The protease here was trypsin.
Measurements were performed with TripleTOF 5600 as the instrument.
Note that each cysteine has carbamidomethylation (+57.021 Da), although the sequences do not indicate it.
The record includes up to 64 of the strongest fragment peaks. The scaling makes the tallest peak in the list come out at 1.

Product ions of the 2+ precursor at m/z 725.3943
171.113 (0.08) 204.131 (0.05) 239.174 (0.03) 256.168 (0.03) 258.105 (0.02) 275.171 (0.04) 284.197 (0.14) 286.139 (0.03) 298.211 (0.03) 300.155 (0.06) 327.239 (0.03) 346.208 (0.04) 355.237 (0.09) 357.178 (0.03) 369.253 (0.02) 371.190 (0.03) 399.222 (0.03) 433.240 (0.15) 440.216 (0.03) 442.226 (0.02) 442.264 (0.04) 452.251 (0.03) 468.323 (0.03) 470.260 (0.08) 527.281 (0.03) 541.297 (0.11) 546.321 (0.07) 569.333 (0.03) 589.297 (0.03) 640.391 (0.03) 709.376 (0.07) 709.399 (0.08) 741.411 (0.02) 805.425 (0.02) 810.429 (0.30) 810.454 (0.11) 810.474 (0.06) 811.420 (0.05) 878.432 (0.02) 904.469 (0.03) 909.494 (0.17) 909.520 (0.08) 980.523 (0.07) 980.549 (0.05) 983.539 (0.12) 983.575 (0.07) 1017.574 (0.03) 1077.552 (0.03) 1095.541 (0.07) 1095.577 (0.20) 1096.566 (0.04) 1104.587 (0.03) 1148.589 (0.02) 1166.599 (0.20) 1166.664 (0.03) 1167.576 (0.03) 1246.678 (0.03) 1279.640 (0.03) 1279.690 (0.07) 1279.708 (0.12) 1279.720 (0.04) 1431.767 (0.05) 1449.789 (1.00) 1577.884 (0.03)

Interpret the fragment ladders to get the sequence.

Precursor m/z 725.3943 at 2+ works out to 1448.774 Da neutral mass.

y ladder, starting at 19.018 for water plus a proton, read from the C-terminus:
y2 204.131: +185.113 = a gap consistent with G + K
y3 275.171: +71.040 = A
y4 346.208: +71.037 = A
y5 433.240: +87.032 = S
y6 546.321: +113.081 = L/I
y7 709.399: +163.078 = Y
y8 810.429: +101.030 = T
y9 909.494: +99.065 = V
y10 980.549: +71.055 = A
y11 1095.577: +115.028 = D
y12 1166.599: +71.022 = A
y13 1279.690: +113.091 = L/I
Whole peptide (MH+) minus the last y ion: 170.09 = a gap consistent with A + V, or G + L/I

In the b series, reading runs from the N-terminus and begins at a proton (1.007):
b2 171.113: +170.106 = a gap consistent with A + V, or G + L/I
b3 284.197: +113.084 = L/I
b4 355.237: +71.040 = A
b5 470.260: +115.023 = D
b6 541.297: +71.037 = A
b8 741.411: +200.114 = a gap consistent with L/I + S, or T + V
b9 904.469: +163.058 = Y
b11 1104.587: +200.118 = a gap consistent with L/I + S, or T + V
b13 1246.678: +142.091 = maybe A + A
From the final b ion to the full peptide (MH+, water subtracted): 185.09 = a gap consistent with A + N, or G + Q

Partial sequence: [170.106 Da]LADAVTYLSAA[185.113 Da]. Leu and Ile weigh the same, so both are written L.

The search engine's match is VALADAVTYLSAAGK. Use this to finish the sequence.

VA accounts for the 170.106 gap (calc. 170.106).
GK accounts for the 185.113 gap (calc. 185.116).
Peptide mass: 1448.787 Da (calculated).

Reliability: 90%
Peak labels: 171.113 (b(2)), 204.131 (y(2)), 256.168 (internal ALA), 258.105 (internal ADA), 275.171 (y(3)), 284.197 (b(3)), 286.139 (internal DAV), 300.155 (internal LAD), 327.239 (a(4)), 346.208 (y(4)), 355.237 (b(4)), 357.178 (internal ADAV), 371.190 (internal ALAD), 433.240 (y(5)), 442.264 (a(5)), 452.251 (b(5)-18), 470.260 (b(5)), 541.297 (b(6)), 546.321 (y(6)), 709.399 (y(7)), 741.411 (b(8)), 810.429 (y(8)), 811.420 (y(8) 13C), 904.469 (b(9)), 909.494 (y(9)), 980.549 (y(10)), 1017.574 (b(10)), 1077.552 (y(11)-18), 1095.577 (y(11)), 1096.566 (y(11) 13C), 1104.587 (b(11)), 1148.589 (y(12)-18), 1166.599 (y(12)), 1246.678 (b(13)), 1279.690 (y(13)), 1449.789 (parent)